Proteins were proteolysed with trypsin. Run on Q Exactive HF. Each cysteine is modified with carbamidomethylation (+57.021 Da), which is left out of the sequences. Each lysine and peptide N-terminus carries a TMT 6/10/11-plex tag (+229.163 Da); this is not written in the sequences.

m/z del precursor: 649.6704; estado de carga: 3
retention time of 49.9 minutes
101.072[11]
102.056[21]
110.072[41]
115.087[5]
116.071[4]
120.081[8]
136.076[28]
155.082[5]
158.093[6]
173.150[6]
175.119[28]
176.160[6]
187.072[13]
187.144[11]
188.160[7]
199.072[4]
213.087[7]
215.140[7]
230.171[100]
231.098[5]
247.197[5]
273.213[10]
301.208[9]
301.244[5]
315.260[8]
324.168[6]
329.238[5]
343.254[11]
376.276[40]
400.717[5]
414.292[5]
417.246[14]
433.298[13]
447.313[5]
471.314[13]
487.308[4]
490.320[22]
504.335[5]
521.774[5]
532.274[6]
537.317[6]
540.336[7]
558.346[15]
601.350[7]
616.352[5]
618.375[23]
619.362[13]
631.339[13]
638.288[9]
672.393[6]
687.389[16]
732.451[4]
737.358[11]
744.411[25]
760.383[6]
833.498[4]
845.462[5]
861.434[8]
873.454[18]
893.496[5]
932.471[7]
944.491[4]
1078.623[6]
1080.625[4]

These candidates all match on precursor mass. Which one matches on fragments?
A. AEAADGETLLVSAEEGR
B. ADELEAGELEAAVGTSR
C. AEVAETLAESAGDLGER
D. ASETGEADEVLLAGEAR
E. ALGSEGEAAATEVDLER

E, which is ALGSEGEAAATEVDLER.

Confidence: 99%
Annotated peaks: 230.171 = tag ion, 175.119 = y1+, 744.411 = b6+, 102.056 = immonium E, 873.454 = b7+, 687.389 = b5+, 558.346 = b4+, 417.246 = y3+, 631.339 = y5+, 471.314 = b3+, 273.213 = a1+, 301.208 = b1+, 861.434 = y7+, 932.471 = y8+, 540.336 = b4-H2O+, 532.274 = y4+, 760.383 = y6+, 158.093 = y1-NH3+, 845.462 = a7+, 414.292 = b2+, 944.491 = b8+